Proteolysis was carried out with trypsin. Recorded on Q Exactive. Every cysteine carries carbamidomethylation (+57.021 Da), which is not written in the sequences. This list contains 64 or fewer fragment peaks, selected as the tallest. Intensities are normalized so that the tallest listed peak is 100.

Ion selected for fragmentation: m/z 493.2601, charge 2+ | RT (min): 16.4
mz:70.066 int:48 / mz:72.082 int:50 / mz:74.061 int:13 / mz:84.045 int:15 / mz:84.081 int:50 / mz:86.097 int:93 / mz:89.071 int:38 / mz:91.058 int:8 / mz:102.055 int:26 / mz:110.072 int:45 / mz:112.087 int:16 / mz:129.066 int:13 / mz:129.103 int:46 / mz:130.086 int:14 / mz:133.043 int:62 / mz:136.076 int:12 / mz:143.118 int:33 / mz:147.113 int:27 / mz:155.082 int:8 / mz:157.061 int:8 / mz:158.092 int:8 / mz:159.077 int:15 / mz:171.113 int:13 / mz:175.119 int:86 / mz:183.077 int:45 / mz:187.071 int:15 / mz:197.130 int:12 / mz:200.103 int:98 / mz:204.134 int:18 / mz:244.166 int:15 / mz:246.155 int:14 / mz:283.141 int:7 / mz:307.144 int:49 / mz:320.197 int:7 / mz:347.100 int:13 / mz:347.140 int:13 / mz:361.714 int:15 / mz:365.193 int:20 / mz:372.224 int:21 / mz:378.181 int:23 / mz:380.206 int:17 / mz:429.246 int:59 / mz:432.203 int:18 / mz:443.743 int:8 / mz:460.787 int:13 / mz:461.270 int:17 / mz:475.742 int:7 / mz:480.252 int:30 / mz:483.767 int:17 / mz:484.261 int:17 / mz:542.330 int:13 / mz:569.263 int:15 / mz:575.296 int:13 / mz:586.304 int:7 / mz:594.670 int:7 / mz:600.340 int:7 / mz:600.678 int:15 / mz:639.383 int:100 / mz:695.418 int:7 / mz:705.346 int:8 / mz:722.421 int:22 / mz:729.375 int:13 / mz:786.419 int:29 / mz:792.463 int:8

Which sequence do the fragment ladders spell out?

Precursor at m/z 493.2601 and 2+, hence neutral mass 984.506 Da.

The y ladder begins at 19.018 (water plus a proton) and is read from the C-terminus:
y1 147.113: +128.095 = K
y2 204.134: +57.021 = G
y4 372.224: +168.090 = possibly A + P
y5 429.246: +57.022 = G
y6 542.330: +113.084 = L/I
y7 639.383: +97.053 = P
y8 786.419: +147.036 = M(+15.99)
Last y ion to MH+: 199.09 = possibly A + Q

b series from the N-terminal end, starting value H+ (1.007):
b2 200.103: +199.096 = possibly A + Q
b3 347.140: +147.037 = M(+15.99)

Result: <gap 199.096>M[Oxidation]PLG<gap 168.090>GK, incomplete where a mass is shown. I and L are not distinguished.

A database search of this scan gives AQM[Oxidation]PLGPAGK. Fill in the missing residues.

199.096 Da is AQ, whose residues add up to 199.096.
168.090 Da is PA, whose residues add up to 168.090.
Its calculated mass is 984.506 Da, and the precursor gives 984.506.

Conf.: near certain, 99%
Peak assignments:
- y1 +K, 147.113
- y2 +G, 204.134
- y4 +PA, 372.224
- y5 +G, 429.246
- y6 +L, 542.330
- y7 +P, 639.383
- y7²⁺, 320.197
- y8 +M[Oxidation], 786.419
- b2 +AQ, 200.103
- b3 +M[Oxidation], 347.140
- y1-H2O, 129.103
- y1-NH3, 130.086
- y8-CH4SO, 722.421
- b2-NH3, 183.077
- b3-CH4SO, 283.141
- parent-H2O²⁺, 484.261
- imm. P, 70.066
- imm. Q-NH3, 84.045
- imm. K-NH3, 84.081
- imm. L/I, 86.097